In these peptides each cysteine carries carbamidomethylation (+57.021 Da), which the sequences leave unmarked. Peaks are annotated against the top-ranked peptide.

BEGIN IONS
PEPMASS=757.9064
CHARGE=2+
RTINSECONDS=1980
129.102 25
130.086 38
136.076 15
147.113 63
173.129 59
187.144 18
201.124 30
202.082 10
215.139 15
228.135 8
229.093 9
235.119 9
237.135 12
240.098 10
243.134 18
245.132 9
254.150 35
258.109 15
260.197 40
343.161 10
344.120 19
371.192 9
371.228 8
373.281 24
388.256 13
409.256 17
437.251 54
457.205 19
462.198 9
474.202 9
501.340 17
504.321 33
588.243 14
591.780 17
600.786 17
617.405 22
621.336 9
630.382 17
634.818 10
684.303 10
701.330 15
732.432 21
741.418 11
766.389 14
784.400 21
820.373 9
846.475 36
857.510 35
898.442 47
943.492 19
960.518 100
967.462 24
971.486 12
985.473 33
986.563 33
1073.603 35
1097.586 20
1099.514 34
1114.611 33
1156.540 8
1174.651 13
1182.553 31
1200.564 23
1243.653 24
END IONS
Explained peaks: y1-H2O at 129.102; y1-NH3 at 130.086; y1 at 147.113; b3-H2O at 254.150; y2 at 260.197; internal-LEQ at 371.192; y3-NH3 at 371.228; y3 at 388.256; y4 at 501.340; y5 at 630.382; y6-NH3 at 741.418; y7 at 857.510; y9-NH3 at 1097.586; y9 at 1114.611; y10 at 1243.653
Call: GTLEQEVQELQLK (near certain, 99%)
Mods: none; Chemical formula: C65H111N17O24; Calculated monoisotopic mass: 1513.7988 Da; Matched intensity: 27%; Protein match: A-kinase anchor protein 9 (AKAP9, Q99996); Order not fixed by the main ion series: G1-L3, Q5-E6, V7-Q8

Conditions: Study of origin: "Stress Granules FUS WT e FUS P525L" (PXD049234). The sample is from Homo sapiens. Recorded for this sample: material: stress granule immunoprecipitate; genotype: FUS wild type; treatment: anti-GFP pull-down (GFP-G3BP1); stress: sodium arsenite 0.5 mM. The digest was prepared with trypsin. Acquired on Orbitrap Exploris 480 with HCD.